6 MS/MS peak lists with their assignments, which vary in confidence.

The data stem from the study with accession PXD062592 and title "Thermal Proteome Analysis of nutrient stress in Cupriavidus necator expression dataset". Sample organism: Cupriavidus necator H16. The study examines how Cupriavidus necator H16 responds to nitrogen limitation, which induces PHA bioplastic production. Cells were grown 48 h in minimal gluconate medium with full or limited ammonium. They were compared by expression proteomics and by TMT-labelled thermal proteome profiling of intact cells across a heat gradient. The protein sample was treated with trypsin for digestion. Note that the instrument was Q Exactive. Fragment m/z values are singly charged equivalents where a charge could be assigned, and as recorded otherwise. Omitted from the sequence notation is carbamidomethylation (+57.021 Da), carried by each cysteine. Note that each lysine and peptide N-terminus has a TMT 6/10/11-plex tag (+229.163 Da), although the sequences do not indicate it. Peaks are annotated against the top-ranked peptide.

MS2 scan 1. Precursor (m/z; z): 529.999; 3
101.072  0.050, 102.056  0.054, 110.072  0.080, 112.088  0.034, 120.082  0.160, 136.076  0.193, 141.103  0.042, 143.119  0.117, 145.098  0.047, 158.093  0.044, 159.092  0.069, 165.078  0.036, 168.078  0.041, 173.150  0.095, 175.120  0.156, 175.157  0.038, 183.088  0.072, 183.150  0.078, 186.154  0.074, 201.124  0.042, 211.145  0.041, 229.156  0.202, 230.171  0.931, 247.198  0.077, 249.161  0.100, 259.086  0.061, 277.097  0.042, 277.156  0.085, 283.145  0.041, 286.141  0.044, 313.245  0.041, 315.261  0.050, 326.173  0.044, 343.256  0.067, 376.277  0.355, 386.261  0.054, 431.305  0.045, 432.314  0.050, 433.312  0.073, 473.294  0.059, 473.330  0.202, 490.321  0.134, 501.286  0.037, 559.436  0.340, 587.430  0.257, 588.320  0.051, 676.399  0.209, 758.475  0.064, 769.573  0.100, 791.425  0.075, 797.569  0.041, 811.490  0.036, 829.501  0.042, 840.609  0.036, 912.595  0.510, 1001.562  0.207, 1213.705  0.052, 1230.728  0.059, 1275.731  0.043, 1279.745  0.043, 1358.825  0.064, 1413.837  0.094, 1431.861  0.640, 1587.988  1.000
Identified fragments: y1 = 376.277 | y2 = 490.321 | y3 = 676.399 | y4 = 791.425 | y6 = 1001.562 | y6++ = 501.286 | b1 = 587.430 | b3 = 797.569 | b4 = 912.595 | y2-NH3 = 473.294 | a1 = 559.436 | a3 = 769.573 | precursor = 1587.988 | internal PLD = 326.173 | immonium W = 159.092 | cleaved tag = 230.171
Potential peptides:
1. KPLDWNK (85%)
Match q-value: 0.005; Protein's organism: Cupriavidus necator; Residues the ladder does not order: P2-L3

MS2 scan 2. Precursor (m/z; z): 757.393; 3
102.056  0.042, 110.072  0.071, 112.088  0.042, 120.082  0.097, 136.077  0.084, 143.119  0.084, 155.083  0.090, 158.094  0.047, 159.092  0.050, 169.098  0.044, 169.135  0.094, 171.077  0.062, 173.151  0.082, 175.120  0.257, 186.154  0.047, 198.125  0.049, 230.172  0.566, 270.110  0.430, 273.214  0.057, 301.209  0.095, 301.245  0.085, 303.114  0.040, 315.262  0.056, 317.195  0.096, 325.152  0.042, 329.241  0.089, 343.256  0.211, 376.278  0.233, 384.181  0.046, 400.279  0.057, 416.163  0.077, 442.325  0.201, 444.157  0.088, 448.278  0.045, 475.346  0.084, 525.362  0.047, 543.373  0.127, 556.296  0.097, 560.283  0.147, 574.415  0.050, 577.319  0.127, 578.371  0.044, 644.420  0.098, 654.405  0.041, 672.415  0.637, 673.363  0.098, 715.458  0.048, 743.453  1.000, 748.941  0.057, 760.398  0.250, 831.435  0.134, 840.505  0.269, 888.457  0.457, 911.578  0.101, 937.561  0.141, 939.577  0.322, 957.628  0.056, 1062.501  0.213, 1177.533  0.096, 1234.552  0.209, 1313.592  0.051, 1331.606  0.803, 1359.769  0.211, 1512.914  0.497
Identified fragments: nothing assigned
Potential peptides: not identified

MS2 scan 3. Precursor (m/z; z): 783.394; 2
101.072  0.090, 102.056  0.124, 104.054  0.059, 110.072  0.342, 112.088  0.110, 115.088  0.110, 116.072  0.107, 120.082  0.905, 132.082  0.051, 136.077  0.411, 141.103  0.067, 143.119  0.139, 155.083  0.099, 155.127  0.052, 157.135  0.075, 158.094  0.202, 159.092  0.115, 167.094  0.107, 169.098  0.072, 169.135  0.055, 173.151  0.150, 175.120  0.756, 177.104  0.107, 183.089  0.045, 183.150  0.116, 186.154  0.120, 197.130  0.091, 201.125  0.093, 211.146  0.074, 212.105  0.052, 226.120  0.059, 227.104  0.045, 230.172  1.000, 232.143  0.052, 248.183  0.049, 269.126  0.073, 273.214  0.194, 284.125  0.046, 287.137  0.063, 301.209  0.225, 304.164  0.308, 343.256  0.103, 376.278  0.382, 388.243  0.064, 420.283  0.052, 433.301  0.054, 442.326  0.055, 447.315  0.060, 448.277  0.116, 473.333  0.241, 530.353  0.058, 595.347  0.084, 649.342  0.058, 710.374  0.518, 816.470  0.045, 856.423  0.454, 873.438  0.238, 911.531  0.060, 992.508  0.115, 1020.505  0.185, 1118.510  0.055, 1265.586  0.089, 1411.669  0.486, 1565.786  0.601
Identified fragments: y1 = 175.120 | y2 = 304.164 | y6 = 856.423 | y8 = 1118.510 | y9 = 1265.586 | b1 = 301.209 | b2 = 448.277 | b3 = 595.347 | b4 = 710.374 | b5 = 873.438 | b6 = 1020.505 | y1-NH3 = 158.094 | y2-NH3 = 287.137 | a1 = 273.214 | a2 = 420.283 | a6 = 992.508 | precursor = 1565.786 | immonium E = 102.056 | immonium R-NH3 = 112.088 | immonium F = 120.082 | immonium Y = 136.077 | cleaved tag = 230.172
Potential peptides:
1. AFFDYFIEER (95%)
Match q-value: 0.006; Protein's organism: Cupriavidus necator; Residues the ladder does not order: I7-E8

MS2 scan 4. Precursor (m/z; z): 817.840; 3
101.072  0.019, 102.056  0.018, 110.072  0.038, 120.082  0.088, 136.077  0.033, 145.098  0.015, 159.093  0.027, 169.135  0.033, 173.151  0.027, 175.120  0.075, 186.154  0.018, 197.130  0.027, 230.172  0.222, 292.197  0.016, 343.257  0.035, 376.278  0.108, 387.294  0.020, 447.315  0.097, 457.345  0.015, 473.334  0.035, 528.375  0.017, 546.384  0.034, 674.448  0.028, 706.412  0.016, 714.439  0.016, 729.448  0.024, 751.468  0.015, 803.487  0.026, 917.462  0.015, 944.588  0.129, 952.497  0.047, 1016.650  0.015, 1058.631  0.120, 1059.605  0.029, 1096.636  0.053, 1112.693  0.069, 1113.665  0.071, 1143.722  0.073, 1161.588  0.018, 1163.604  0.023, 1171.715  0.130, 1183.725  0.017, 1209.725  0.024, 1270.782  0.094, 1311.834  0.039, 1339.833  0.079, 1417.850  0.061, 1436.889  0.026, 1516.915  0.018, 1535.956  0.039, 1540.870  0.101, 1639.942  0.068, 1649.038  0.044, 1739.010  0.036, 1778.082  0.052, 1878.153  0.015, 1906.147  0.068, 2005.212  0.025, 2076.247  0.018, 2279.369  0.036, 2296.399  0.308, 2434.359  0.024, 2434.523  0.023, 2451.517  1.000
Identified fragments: y1 = 376.278 | y2 = 473.334 | y6 = 803.487 | b12 = 1649.038 | b15 = 1878.153 | b17 = 2076.247 | precursor = 2451.517 | cleaved tag = 230.172
Potential peptides:
1. GNLSPRGAVLKPSAATPK (35%)

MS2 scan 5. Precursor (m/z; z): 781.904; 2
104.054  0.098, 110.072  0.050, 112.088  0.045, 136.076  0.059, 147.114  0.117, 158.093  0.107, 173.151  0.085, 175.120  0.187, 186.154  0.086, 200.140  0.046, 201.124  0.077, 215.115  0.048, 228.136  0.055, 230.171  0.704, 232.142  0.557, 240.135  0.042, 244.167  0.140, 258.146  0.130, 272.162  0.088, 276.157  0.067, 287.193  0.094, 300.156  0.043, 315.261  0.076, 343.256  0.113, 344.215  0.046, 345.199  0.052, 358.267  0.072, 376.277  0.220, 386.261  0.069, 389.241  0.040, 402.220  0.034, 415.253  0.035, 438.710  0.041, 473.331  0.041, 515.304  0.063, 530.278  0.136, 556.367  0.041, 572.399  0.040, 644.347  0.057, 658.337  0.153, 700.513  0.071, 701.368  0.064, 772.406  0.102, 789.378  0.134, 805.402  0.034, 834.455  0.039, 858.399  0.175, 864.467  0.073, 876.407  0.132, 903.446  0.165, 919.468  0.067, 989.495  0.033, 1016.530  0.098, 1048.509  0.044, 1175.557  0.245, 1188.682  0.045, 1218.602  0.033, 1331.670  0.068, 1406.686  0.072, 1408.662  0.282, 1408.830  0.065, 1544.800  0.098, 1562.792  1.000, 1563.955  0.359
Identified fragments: y1 = 175.120 | y2 = 232.142 | y9 = 919.468 | y10 = 1048.509 | b1 = 287.193 | b2 = 386.261 | b3 = 515.304 | b4 = 644.347 | b5 = 701.368 | b6 = 772.406 | b7 = 903.446 | b8 = 1016.530 | b11 = 1331.670 | y1-NH3 = 158.093 | y2-NH3 = 215.115 | a2 = 358.267 | immonium M = 104.054 | immonium R-NH3 = 112.088 | cleaved tag = 230.171
Potential peptides:
1. GVEEGAMLVTDGR (95%)
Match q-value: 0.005; Protein's organism: Cupriavidus necator; Residues the ladder does not order: V9-D11

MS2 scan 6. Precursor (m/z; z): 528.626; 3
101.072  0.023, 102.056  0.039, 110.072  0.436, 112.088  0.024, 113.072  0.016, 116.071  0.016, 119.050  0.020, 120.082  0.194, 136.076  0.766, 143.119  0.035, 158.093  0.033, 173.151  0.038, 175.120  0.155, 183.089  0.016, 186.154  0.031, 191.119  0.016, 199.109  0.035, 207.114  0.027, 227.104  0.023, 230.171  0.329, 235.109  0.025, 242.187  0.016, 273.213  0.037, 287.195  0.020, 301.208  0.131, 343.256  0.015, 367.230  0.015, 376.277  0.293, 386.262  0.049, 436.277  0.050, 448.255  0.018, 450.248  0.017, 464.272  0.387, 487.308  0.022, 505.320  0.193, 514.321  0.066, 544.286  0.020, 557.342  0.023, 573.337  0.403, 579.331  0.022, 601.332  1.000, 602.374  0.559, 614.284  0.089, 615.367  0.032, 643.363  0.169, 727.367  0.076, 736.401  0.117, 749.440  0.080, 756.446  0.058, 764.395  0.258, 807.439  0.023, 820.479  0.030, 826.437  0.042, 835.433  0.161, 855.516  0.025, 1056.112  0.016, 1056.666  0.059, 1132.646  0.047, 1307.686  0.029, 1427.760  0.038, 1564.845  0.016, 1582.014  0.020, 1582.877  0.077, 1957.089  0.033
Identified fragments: y1 = 376.277 | y2 = 505.320 | y3 = 602.374 | y4 = 749.440 | y5 = 820.479 | b1 = 301.208 | b2 = 464.272 | b3 = 601.332 | b4 = 764.395 | b5 = 835.433 | y2-H2O = 487.308 | a1 = 273.213 | a2 = 436.277 | a3 = 573.337 | a4 = 736.401 | a5 = 807.439 | internal PE-CO = 199.109 | internal YA-CO = 207.114 | internal PE = 227.104 | internal YA = 235.109 | immonium E = 102.056 | immonium H = 110.072 | immonium F = 120.082 | immonium Y = 136.076 | cleaved tag = 230.171
Potential peptides:
1. AYHYAFPEK (98%)
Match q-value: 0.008; Protein's organism: Cupriavidus necator; Residues the ladder does not order: none